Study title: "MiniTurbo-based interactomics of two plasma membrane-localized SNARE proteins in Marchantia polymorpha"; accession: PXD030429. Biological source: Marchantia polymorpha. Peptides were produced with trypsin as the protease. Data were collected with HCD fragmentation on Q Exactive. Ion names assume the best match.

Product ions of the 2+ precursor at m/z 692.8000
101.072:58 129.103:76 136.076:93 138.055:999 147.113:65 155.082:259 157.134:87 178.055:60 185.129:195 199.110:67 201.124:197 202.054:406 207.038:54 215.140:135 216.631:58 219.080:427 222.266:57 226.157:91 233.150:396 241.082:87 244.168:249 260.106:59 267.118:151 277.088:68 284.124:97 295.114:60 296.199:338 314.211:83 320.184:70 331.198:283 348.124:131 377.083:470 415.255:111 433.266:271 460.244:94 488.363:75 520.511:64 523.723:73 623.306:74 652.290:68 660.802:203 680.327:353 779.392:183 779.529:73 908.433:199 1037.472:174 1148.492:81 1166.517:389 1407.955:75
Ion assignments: 129.103 y1-H2O, 136.076 immonium Y, 147.113 y1, 155.082 b2-CH4SO, 219.080 b2, 226.157 y2-H2O, 244.168 y2, 284.124 b3-CH4SO, 331.198 y3, 348.124 b3, 460.244 y4, 623.306 y5, 660.802 precursor-CH4SO(2+), 680.327 y6, 779.392 y7, 908.433 y8, 1037.472 y9, 1166.517 y10
Plausible peptides: {"AM(+15.99)EEEVGYESPK": 0.99}
Calculated monoisotopic mass: 1383.5864 Da; Bonds covered: 10 of 11; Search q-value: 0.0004; Stretches of unproven order: A1-M2